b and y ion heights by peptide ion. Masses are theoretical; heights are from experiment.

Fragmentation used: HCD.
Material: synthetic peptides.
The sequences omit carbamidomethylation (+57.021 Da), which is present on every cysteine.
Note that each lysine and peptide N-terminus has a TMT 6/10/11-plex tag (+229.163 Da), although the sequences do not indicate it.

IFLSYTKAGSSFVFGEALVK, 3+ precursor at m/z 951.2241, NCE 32
343.2543 0.44 = b1+;
376.2757 1.00 = y1+;
475.3441 0.27 = y2+;
490.3227 0.17 = b2+;
588.4282 0.25 = y3+;
603.4067 0.12 = b3+;
656.4075 0.15 = b7++;
659.4653 0.17 = y4+;
690.4388 0.06 = b4+;
691.9260 0.17 = b8++;
720.4368 0.12 = b9++;
763.9528 0.17 = b10++;
807.4688 0.27 = b11++;
845.5294 0.25 = y6+;
881.0030 0.42 = b12++;
930.5372 0.88 = b13++;
992.5978 0.31 = y7+;
1000.0851 0.10 = y15++;
1004.0714 0.23 = b14++;
1032.5822 0.08 = b15++;
1081.6167 0.10 = y16++;
1091.6663 0.10 = y8+;
1097.1034 0.25 = b16++;
1125.1327 0.10 = y17++;
1132.6219 0.15 = b17++;
1181.6748 0.17 = y18++;
1189.1641 0.08 = b18++;
1238.6982 0.12 = b19++;
1255.2090 0.23 = y19++

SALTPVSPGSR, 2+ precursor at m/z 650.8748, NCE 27
175.1190 0.37 = y1+;
317.2022 0.43 = b1+;
388.2393 0.47 = b2+;
416.2252 0.27 = y4+;
501.3234 0.60 = b3+;
503.2572 0.10 = y5+;
602.3711 1.00 = b4+;
699.3784 0.84 = y7+;
798.4922 0.25 = b6+;
800.4261 0.34 = y8+;
885.5243 0.40 = b7+;
913.5101 0.16 = y9+;
984.5472 0.21 = y10+;
1126.6306 0.08 = b10+

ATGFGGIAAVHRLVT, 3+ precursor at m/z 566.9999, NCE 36
110.0706 0.03 = imm(H);
120.0655 0.02 = y1+;
301.2073 0.03 = b1+;
313.1927 0.08 = y5++;
362.7269 0.05 = y6++;
398.2454 0.03 = y7++;
402.2550 0.02 = b2+;
433.7640 0.05 = y8++;
459.2765 0.16 = b3+;
488.3191 0.07 = y4+;
606.3448 0.08 = b4+;
625.3780 0.27 = y5+;
663.3663 0.11 = b5+;
684.3909 0.05 = b12++;
720.3878 1.00 = b6+;
724.4464 0.17 = y6+;
740.9329 0.03 = b13++;
795.4835 0.26 = y7+;
833.4719 0.16 = b7+;
866.5207 0.30 = y8+;
904.5090 0.07 = b8+;
975.5461 0.05 = b9+;
1036.6262 0.01 = y10+;
1074.6145 0.02 = b10+;
1093.6477 0.01 = y11+

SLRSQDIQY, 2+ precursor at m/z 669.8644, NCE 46
182.0812 0.20 = y1+;
310.1397 0.02 = y2+;
317.2022 0.38 = b1+;
337.2133 0.07 = b4++;
401.2426 0.15 = b5++;
430.2863 0.36 = b2+;
458.7561 1.00 = b6++;
515.2982 0.05 = b7++;
586.3874 0.04 = b3+;
673.4194 0.19 = b4+;
801.4780 0.07 = b5+;
916.5049 0.30 = b6+;
1022.5266 0.02 = y8+

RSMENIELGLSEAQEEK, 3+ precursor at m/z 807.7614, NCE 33
367.1968 0.12 = b4++;
376.2757 0.85 = y1+;
386.2713 0.08 = b1+;
424.2183 0.46 = b5++;
480.7603 0.24 = b6++;
505.3183 0.55 = y2+;
545.2816 1.00 = b7++;
601.8237 0.21 = b8++;
604.3438 0.03 = b3+;
630.3344 0.63 = b9++;
634.3609 0.56 = y3+;
686.8765 0.09 = b10++;
730.3925 0.11 = b11++;
731.3854 0.06 = y11++;
733.3864 0.12 = b4+;
762.4195 0.29 = y4+;
794.9138 0.08 = b12++;
833.4566 0.32 = y5+;
847.4294 0.33 = b5+;
960.5134 0.12 = b6+;
962.4992 0.13 = y6+;
1049.5312 0.28 = y7+;
1089.5560 0.45 = b7+;
1202.6400 0.09 = b8+;
1219.6367 0.07 = y9+;
1259.6615 0.28 = b9+;
1332.7208 0.04 = y10+;
1372.7456 0.05 = b10+;
1459.7776 0.18 = b11+;
1461.7634 0.13 = y11+

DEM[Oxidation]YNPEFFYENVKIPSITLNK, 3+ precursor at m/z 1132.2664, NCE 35
345.1971 0.19 = b1+;
376.2757 0.22 = y1+;
474.2397 0.21 = b2+;
490.3187 0.21 = y2+;
603.4027 0.11 = y3+;
621.2751 0.07 = b3+;
704.4504 0.17 = y4+;
736.4843 0.13 = y9++;
784.3385 0.07 = b4+;
786.0184 0.08 = y10++;
817.5345 0.05 = y5+;
843.0399 0.11 = y11++;
898.3814 0.20 = b5+;
904.5665 0.04 = y6+;
907.5612 0.05 = y12++;
989.0929 0.06 = y13++;
1001.6193 1.00 = y7+;
1062.6271 0.06 = y14++;
1114.7034 0.18 = y8+;
1124.4768 0.06 = b7+;
1136.1613 0.06 = y15++;
1141.0480 0.17 = b14++;
1197.5901 0.13 = b15++;
1249.2090 0.14 = y17++;
1271.5452 0.03 = b8+;
1306.2305 0.04 = y18++;
1387.7621 0.01 = y19++;
1418.6135 0.02 = b9+;
1471.9612 0.08 = y9+

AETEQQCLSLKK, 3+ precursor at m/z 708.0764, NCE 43
301.2073 0.67 = b1+;
367.2704 0.08 = y2++;
376.2757 1.00 = y1+;
423.8125 0.05 = y3++;
430.2499 0.78 = b2+;
467.3285 0.10 = y4++;
523.8705 0.05 = y5++;
531.2976 0.59 = b3+;
603.8859 0.07 = y6++;
660.3402 0.87 = b4+;
733.5336 0.24 = y2+;
788.3987 0.45 = b5+;
846.6177 0.10 = y3+;
916.4573 0.24 = b6+;
933.6497 0.23 = y4+;
1046.7338 0.08 = y5+;
1076.4880 0.11 = b7+;
1189.5720 0.04 = b8+;
1206.7644 0.04 = y6+;
1276.6041 0.05 = b9+

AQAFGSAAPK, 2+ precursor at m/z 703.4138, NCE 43
301.2073 0.47 = b1+;
376.2757 0.53 = y1+;
429.2659 0.64 = b2+;
473.3285 1.00 = y2+;
500.3030 0.35 = b3+;
544.3656 0.14 = y3+;
615.4027 0.08 = y4+;
647.3714 0.14 = b4+;
702.4348 0.06 = y5+;
704.3929 0.16 = b5+;
759.4562 0.10 = y6+;
791.4249 0.25 = b6+;
862.4620 0.26 = b7+;
933.4991 0.11 = b8+

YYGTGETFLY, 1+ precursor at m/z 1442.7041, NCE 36
295.1652 0.07 = y2+;
393.2336 1.00 = b1+;
556.2969 0.50 = b2+;
613.3184 0.38 = b3+;
714.3660 0.34 = b4+;
771.3875 0.32 = b5+;
900.4301 0.83 = b6+;
1001.4777 0.40 = b7+;
1148.5461 0.11 = b8+

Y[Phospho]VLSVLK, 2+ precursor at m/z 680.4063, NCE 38
376.2757 1.00 = y1+;
473.1999 0.58 = b1+;
489.3598 0.63 = y2+;
572.2683 0.40 = b2+;
588.4282 0.25 = y3+;
675.4603 0.55 = y4+;
685.3524 0.43 = b3+;
772.3844 0.24 = b4+;
788.5443 0.37 = y5+;
871.4528 0.27 = b5+;
887.6127 0.25 = y6+;
984.5369 0.28 = b6+

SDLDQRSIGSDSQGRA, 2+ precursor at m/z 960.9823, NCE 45
246.1561 0.08 = y2+;
303.1775 0.13 = y3+;
317.2022 0.18 = b1+;
431.2361 0.06 = y4+;
432.2292 1.00 = b2+;
518.2681 0.85 = y5+;
545.3132 0.21 = b3+;
631.3158 0.16 = y12++;
633.2951 0.05 = y6+;
660.3402 0.77 = b4+;
702.3519 0.07 = b11++;
745.3713 0.17 = y14++;
777.3486 0.16 = y8+;
788.3987 0.16 = b5+;
890.4326 0.09 = y9+;
977.4647 0.11 = y10+;
1403.6964 0.05 = b11+

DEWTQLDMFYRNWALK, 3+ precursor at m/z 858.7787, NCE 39
345.1971 0.58 = b1+;
376.2757 0.68 = y1+;
474.2397 0.54 = b2+;
489.3598 0.39 = y2+;
508.8138 0.05 = y6++;
560.3969 0.33 = y3+;
590.3455 0.07 = y7++;
660.3190 0.28 = b3+;
663.8796 0.06 = y8++;
729.3999 1.00 = y9++;
746.4763 0.17 = y4+;
761.3668 0.19 = b4+;
786.9133 0.07 = y10++;
857.9084 0.08 = b11++;
860.5192 0.20 = y5+;
889.4253 0.22 = b5+;
907.4847 0.06 = y12++;
914.9299 0.04 = b12++;
958.0085 0.11 = y13++;
1002.5094 0.08 = b6+;
1007.9696 0.05 = b13++;
1043.4882 0.07 = b14++;
1051.0482 0.13 = y14++;
1100.0302 0.05 = b15++;
1115.5695 0.12 = y15++;
1117.5364 0.39 = b7+;
1248.5768 0.08 = b8+;
1395.6453 0.03 = b9+;
1457.7925 0.03 = y9+;
1572.8195 0.02 = y10+

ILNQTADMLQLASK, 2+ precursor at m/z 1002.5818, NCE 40
343.2543 1.00 = b1+;
376.2757 0.51 = y1+;
456.3383 0.46 = b2+;
463.3078 0.69 = y2+;
534.3448 0.46 = y3+;
570.3813 0.33 = b3+;
647.4290 0.36 = y4+;
698.4398 0.26 = b4+;
775.4875 0.21 = y5+;
799.4875 0.17 = b5+;
870.5247 0.09 = b6+;
888.5716 0.15 = y6+;
985.5516 0.53 = b7+;
1019.6121 0.21 = y7+;
1116.5920 0.26 = b8+;
1134.6390 0.10 = y8+;
1205.6761 0.10 = y9+;
1229.6761 0.19 = b9+;
1306.7238 0.09 = y10+;
1357.7347 0.16 = b10+;
1434.7823 0.03 = y11+;
1470.8187 0.07 = b11+;
1541.8558 0.03 = b12+;
1548.8253 0.06 = y12+;
1661.9094 0.04 = y13+

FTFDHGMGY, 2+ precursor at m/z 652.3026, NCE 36
182.0812 0.03 = y1+;
239.1026 0.08 = y2+;
377.2386 0.04 = b1+;
439.2239 0.38 = b5++;
467.7346 0.50 = b6++;
478.2863 0.06 = b2+;
533.2549 0.03 = b7++;
561.7656 0.03 = b8++;
564.2235 0.02 = y5+;
625.3547 0.06 = b3+;
740.3817 1.00 = b4+;
877.4406 0.04 = b5+;
934.4620 0.03 = b6+